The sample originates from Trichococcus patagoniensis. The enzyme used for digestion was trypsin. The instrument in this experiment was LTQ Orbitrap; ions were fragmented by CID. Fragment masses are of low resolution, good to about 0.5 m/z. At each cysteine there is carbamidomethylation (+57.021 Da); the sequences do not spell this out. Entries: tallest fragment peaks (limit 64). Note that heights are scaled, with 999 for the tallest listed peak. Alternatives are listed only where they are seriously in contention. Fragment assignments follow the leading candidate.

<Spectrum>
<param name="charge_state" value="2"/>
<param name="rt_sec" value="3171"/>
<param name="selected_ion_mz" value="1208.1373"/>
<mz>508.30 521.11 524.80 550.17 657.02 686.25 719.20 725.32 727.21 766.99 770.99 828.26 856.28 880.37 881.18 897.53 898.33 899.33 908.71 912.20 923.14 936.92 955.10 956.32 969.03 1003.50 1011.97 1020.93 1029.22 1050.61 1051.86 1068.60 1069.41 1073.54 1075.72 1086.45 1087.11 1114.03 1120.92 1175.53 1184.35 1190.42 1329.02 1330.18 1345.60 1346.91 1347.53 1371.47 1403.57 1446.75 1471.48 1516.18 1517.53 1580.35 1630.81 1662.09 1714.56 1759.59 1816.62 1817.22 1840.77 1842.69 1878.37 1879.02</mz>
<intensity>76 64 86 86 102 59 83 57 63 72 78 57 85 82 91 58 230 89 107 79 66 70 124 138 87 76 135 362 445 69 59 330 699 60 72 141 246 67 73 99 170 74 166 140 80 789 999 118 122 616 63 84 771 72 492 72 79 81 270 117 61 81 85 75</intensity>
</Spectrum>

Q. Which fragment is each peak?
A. y11 at 1347.53, y13 at 1517.53, y9 at 1069.41, y12 at 1446.75, y14 at 1630.81, y18 2+ at 1029.22, b10 at 1068.60, y16 at 1816.62, y19 2+ at 1087.11, b8 at 898.33, y10 at 1184.35, b13 at 1403.57, b8-NH3 at 881.18, b8-H2O or y15 2+ at 880.37, y15 at 1759.59, b16-NH3 at 1714.56, b17 at 1879.02, b10-H2O at 1050.61

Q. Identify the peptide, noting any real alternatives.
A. {"IEDQLGELAVYDGLKSFYNLK": "99%"}

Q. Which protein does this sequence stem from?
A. Enolase (eno, A0A2T5IN80), residues 410 to 430.